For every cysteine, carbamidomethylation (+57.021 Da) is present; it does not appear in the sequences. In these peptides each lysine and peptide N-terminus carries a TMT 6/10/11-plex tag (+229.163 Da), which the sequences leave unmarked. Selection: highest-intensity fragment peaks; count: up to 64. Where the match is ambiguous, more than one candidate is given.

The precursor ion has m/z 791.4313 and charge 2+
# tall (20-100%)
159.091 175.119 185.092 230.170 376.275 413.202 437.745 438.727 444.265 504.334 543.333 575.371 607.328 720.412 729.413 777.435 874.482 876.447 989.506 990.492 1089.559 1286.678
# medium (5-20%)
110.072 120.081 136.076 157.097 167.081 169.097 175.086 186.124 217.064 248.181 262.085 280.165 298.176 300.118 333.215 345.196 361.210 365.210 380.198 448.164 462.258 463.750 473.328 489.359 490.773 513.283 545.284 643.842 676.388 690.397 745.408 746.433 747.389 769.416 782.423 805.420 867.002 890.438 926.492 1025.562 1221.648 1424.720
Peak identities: {"175.119": "y1", "805.420": "y7", "1221.648": "y11", "361.210": "b1", "462.258": "b2", "676.388": "b4", "777.435": "b5", "874.482": "b6", "333.215": "a1", "782.423": "prec-H2O++", "120.081": "F immonium", "230.170": "tag ion"}
Proposed peptide: MTTLTPLSAFDR
How sure: 0.99
Chemical formula: C67[13C]4H117N16[15N]O21S
Precursor error: +2.9 ppm
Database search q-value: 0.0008
From protein: Hsp20/alpha crystallin family protein (DQK91_15700, A0A6P1ZHT2)
Taxon: Oceanidesulfovibrio marinus
Observed mass: 1580.848 Da
Residues whose order the peaks leave open: T3-L4, L7-D11
Probably co-isolated: DVVWM[Oxidation]NVPSIDPSDAQK/3 at m/z 792.42, with y1 376.275, b2 444.265, y2 504.334, b3 543.333, y3 575.371, y4 690.397, b4 729.413, b5 876.447, y7 989.506, b6 990.492, b7 1089.559, y10 1286.678

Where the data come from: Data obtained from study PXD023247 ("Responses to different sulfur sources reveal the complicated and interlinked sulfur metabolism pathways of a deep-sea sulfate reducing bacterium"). This one is from Oceanidesulfovibrio marinus. Proteolysis was carried out with trypsin. Mass spectrometer Q Exactive Plus, fragmentation HCD.